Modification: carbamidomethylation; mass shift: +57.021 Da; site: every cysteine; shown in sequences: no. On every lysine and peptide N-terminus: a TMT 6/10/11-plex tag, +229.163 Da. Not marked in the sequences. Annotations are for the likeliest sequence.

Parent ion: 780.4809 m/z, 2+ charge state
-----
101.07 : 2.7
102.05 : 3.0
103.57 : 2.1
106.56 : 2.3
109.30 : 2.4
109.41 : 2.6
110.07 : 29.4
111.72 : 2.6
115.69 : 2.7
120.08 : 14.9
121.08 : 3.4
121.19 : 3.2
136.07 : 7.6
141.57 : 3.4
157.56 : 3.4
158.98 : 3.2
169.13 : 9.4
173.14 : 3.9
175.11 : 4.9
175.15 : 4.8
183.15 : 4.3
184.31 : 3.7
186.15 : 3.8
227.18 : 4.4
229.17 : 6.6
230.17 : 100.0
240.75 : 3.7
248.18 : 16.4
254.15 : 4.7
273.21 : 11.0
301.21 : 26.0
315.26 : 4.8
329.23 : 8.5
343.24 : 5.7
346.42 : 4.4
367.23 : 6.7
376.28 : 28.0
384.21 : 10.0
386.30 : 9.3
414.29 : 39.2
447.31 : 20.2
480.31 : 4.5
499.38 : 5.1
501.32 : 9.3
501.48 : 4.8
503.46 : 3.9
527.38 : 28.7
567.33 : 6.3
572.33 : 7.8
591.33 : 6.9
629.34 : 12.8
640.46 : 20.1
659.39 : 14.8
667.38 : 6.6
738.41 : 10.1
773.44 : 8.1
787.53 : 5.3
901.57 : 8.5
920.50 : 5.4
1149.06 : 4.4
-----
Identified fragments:
y1 376.28
y2 447.31
y4 659.39
y5 773.44
y6 920.50
b1 301.21
b2 414.29
b3 527.38
b4 640.46
b5 787.53
b6 901.57
a1 273.21
a2 386.30
a3 499.38
internal II 227.18
imm F 120.08
whole tag 230.17
First choice: AIILFNPDAK [confident, 99%]
Modified residues: only the fixed ones
Elemental formula: C68[13C]8H124N14[15N]2O18
Precursor mass error: -1.0 ppm
Share of listed intensity explained: 58%
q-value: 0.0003
Protein: Retinoic acid receptor RXR-beta (RXRB, P28702)
Species: Homo sapiens

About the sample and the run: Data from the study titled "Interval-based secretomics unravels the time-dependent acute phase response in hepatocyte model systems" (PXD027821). The analysed material came from Homo sapiens. Conditions of this sample: material: secretome (cell culture supernatant). The protease used was trypsin. The spectra were recorded on Q Exactive.